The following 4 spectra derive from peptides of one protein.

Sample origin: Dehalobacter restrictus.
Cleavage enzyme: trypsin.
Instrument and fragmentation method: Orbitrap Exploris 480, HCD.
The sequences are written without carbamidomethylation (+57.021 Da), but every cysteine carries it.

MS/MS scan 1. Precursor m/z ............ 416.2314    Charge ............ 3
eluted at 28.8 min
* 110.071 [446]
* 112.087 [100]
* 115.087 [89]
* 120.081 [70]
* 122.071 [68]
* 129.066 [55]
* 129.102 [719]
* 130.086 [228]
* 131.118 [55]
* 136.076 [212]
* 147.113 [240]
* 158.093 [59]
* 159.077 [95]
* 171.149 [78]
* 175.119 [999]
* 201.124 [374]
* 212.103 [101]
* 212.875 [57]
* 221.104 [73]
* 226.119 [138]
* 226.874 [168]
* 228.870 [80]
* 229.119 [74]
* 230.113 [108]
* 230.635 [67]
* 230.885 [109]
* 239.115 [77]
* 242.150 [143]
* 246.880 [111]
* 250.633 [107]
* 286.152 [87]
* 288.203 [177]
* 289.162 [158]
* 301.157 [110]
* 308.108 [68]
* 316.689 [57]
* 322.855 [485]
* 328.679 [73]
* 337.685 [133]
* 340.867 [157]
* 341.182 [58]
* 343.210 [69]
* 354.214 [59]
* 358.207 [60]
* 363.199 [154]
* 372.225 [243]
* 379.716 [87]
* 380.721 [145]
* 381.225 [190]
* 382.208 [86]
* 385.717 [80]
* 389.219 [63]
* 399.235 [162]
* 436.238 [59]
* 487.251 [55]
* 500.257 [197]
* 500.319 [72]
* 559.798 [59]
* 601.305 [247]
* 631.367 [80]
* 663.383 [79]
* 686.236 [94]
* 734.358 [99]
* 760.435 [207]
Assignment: KTGAEPYKPQK (0.99)
Labelled peaks:
ion	m/z
y1-H2O	129.10
y1-NH3	130.09
Y immonium	136.08
y1	147.11
internal TGA-H2O	212.10
internal TGA	230.11
y4-NH3^2+	242.15
b4-NH3	341.18
y3-H2O	354.21
b4	358.21
y3	372.23
y6^2+	380.72
internal PYK	389.22
y7-H2O^2+	436.24
b5	487.25
y4	500.32
y10^2+	559.80
y5	663.38
y6	760.44

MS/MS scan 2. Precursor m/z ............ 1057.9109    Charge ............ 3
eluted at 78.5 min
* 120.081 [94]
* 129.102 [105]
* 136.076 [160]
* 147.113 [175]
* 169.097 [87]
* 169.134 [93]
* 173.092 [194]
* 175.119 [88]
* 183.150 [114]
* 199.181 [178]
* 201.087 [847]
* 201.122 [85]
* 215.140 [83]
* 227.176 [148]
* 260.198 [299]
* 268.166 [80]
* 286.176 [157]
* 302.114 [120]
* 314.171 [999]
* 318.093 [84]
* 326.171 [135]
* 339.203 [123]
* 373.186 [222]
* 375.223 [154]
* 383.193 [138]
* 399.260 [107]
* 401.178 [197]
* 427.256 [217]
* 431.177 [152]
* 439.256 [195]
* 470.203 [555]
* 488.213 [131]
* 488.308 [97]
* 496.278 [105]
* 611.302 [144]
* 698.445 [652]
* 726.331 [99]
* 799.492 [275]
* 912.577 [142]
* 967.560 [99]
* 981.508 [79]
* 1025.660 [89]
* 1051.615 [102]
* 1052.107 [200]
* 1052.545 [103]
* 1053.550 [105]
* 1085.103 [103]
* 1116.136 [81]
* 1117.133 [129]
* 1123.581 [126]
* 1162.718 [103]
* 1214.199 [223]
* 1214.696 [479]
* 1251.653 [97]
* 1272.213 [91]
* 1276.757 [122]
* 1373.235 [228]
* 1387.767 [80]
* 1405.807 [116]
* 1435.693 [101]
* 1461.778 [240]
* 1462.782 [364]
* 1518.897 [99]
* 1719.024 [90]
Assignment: AEILSDDPVEGLDVSLLQ(deam)NHLLTPILDIK (0.90); else AEILSDDPVEGLDVSLLQN(deam)HLLTPILDIK (0.10)
Labelled peaks (top candidate):
ion	m/z
y1-H2O	129.10
y1	147.11
a2	173.09
internal IL-CO	199.18
b2	201.09
internal LS	201.12
internal LT	215.14
internal IL	227.18
y2	260.20
a3	286.18
b3	314.17
internal SDD	318.09
internal PVE	326.17
y3	375.22
internal PVEG	383.19
a4	399.26
b4	427.26
internal LSDD	431.18
internal PILD	439.26
y4	488.31
b5-H2O	496.28
b6-H2O	611.30
y6	698.45
b7-H2O	726.33
y7	799.49
y8	912.58
y9	1025.66
y19^2+	1052.11
y10	1162.72
y22^2+	1214.70
y23^2+	1272.21
y11	1276.76
y25^2+	1373.24
y12	1405.81
b14-H2O	1435.69
y13	1518.90
y15	1719.02

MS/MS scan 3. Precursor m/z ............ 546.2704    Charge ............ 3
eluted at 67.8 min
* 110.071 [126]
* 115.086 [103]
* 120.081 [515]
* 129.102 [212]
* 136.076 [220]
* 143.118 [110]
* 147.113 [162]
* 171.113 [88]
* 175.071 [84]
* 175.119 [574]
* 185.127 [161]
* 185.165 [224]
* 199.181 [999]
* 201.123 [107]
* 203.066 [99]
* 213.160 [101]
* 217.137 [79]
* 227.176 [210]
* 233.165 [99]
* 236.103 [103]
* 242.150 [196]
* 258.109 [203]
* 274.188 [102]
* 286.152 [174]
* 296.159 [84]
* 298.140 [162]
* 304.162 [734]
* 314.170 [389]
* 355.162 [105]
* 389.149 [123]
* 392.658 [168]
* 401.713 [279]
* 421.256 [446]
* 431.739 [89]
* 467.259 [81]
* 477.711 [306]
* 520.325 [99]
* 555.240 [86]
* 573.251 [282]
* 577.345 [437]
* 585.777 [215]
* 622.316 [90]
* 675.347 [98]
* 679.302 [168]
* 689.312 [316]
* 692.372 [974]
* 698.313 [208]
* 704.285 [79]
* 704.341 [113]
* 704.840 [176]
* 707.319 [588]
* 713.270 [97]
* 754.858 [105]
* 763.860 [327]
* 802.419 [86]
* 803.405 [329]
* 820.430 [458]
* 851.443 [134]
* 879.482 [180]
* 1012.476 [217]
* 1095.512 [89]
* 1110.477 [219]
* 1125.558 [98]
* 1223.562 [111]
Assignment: DSLQEMIQN(deam)GVFVR (0.99)
Labelled peaks:
ion	m/z
F immonium	120.08
a2	175.07
y1	175.12
b2	203.07
y2	274.19
b3-H2O	298.14
internal QEM	389.15
y3	421.26
y8^2+	467.26
y4	520.33
b5-H2O	555.24
b5	573.25
y5	577.35
y6-NH3	675.35
y6	692.37
b6	704.29
y7-NH3	803.41
y7	820.43

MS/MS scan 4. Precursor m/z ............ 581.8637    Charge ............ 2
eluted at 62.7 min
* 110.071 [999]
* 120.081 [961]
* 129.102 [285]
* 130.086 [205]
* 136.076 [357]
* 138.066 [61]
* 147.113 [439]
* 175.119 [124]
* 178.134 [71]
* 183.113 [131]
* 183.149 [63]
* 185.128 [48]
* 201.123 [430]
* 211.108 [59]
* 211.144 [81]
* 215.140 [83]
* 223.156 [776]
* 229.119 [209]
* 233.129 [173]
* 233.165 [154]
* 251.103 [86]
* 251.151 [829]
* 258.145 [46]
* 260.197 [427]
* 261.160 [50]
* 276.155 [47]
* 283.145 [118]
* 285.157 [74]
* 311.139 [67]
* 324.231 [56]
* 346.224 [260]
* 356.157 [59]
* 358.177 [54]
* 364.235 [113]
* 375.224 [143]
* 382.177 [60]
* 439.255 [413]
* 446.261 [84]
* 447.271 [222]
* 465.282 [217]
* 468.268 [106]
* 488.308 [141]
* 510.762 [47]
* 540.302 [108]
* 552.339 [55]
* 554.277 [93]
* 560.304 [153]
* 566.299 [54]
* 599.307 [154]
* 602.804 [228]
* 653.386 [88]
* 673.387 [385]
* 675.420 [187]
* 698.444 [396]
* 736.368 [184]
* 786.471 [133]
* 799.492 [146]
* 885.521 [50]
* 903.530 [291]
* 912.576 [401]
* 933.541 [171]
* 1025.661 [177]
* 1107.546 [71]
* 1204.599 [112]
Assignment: HLLTPILDIK (0.99)
Labelled peaks:
ion	m/z
H immonium	110.07
y1-H2O	129.10
y1-NH3	130.09
y1	147.11
internal PI-CO	183.15
internal LD-CO	201.12
internal PI	211.14
internal LT	215.14
a2	223.16
internal LD	229.12
b2	251.15
y2	260.20
internal PIL	324.23
b3-H2O	346.22
b3	364.24
y3	375.22
internal PILD	439.26
b4-H2O	447.27
b4	465.28
y4	488.31
internal PILDI	552.34
b6	675.42
y6	698.44
y7	799.49
b8-H2O	885.52
b8	903.53
y8	912.58
y9	1025.66

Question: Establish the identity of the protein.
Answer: DUF1015 family protein (GQ588_01345, A0A857DFU2).

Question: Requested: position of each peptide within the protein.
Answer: DSLQEMIQNGVFVR (71-84), KTGAEPYKPQK (282-292), AEILSDDPVEGLDVSLLQNHLLTPILDIK (311-339), HLLTPILDIK (330-339).

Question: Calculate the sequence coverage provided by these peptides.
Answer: Sequence coverage: 54/412 residues, 13%.